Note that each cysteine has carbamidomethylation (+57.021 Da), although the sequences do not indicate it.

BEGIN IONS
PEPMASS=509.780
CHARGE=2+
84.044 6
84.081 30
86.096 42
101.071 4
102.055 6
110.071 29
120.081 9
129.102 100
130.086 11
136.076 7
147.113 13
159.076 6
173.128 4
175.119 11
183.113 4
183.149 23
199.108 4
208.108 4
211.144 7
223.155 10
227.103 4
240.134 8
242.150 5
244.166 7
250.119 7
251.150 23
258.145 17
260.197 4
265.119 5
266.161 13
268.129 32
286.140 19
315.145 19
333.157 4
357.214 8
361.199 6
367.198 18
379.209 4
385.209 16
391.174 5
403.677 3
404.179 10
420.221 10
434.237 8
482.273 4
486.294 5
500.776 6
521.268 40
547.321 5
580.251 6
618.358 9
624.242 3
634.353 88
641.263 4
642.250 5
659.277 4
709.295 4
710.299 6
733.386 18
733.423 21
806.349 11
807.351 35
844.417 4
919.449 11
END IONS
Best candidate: no confident match

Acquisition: Species of origin: Borreliella burgdorferi. Sample conditions: run type: fraction series; strain: B31-5A4; extract: total proteome, high pH reversed-phase fractionation; fraction: fraction 11.